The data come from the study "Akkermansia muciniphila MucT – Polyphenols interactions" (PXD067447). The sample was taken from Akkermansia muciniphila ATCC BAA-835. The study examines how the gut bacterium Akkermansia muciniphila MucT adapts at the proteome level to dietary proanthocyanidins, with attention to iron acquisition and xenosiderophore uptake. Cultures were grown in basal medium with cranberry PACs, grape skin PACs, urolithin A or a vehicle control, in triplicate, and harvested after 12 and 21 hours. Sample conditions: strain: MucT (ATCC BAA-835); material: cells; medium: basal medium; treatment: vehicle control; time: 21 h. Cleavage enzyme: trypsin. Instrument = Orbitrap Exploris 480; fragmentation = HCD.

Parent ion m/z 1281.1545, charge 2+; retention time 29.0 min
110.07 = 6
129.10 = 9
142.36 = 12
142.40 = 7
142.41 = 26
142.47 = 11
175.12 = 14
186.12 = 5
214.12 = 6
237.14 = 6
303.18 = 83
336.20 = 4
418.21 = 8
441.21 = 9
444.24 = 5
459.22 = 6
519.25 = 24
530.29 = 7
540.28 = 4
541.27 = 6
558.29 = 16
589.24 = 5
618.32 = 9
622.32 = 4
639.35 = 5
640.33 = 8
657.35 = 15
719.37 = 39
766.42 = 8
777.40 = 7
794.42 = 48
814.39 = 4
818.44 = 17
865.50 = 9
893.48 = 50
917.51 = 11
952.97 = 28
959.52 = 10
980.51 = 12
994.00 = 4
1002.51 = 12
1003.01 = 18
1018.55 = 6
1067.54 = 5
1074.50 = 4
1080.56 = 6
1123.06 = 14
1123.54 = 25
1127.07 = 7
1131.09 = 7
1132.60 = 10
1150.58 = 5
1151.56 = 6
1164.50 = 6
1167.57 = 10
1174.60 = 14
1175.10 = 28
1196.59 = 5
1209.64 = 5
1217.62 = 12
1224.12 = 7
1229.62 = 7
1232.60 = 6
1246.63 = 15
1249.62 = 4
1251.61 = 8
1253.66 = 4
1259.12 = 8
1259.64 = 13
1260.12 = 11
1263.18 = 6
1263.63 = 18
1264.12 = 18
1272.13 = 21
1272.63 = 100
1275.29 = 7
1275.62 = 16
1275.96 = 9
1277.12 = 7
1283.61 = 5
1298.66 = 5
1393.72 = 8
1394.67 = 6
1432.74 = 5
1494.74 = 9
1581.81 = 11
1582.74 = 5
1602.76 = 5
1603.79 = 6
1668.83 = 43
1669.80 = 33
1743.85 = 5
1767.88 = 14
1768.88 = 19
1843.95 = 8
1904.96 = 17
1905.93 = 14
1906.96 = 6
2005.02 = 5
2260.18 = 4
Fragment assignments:
m/z 175.12: y1 +R
m/z 303.18: y2 +Q
m/z 418.21: y3 +D
m/z 519.25: y4 +T
m/z 618.32: y5 +V
m/z 719.37: y6 +T
m/z 818.44: y7 +V
m/z 917.51: y8 +V
m/z 1018.55: y9 +T
m/z 1132.60: y10 +N
m/z 1246.63: y11 +N
m/z 1393.72: y12 +F
m/z 1494.74: y13 +T
m/z 1581.81: y14 +S
m/z 1668.83: y15 +S
m/z 1767.88: y16 +V
m/z 1904.96: y17 +H
m/z 952.97: y17(2+)
m/z 1002.51: y18(2+) +V
m/z 1080.56: y20(2+) +GV
m/z 1131.09: y21(2+) +T
m/z 1174.60: y22(2+) +S
m/z 1224.12: y23(2+) +V
m/z 214.12: b2 +NV
m/z 459.22: b5 +STG
m/z 558.29: b6 +V
m/z 657.35: b7 +V
m/z 794.42: b8 +H
m/z 893.48: b9 +V
m/z 980.51: b10 +S
m/z 1067.54: b11 +S
m/z 1743.85: b17
m/z 1229.62: y11-NH3
m/z 994.00: y18-NH3(2+)
m/z 441.21: b5-H2O
m/z 540.28: b6-H2O
m/z 541.27: b6-NH3
m/z 639.35: b7-H2O
m/z 640.33: b7-NH3
m/z 777.40: b8-NH3
m/z 1150.58: b12-H2O
m/z 1151.56: b12-NH3
m/z 1298.66: b13-NH3
m/z 814.39: b16-NH3(2+)
m/z 186.12: a2
m/z 766.42: a8
m/z 1272.13: precursor-H2O(2+)
m/z 1272.63: precursor-NH3(2+)
m/z 237.14: internal VH
m/z 336.20: internal VVH
m/z 110.07: imm H
m/z 1003.01: y18(2+) iso1
m/z 1175.10: y22(2+) iso1
m/z 1768.88: y16 iso1
Possible identities:
#1 NVSTGVVHVSSTFNNTVVTVTDQR, 99%
Mods: none | Elemental formula: C108H177N33O39 | Matched intensity: 67% | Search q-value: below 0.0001 | Organism: Akkermansia muciniphila | Measured neutral mass: 2560.294 Da | Order taken from the database: none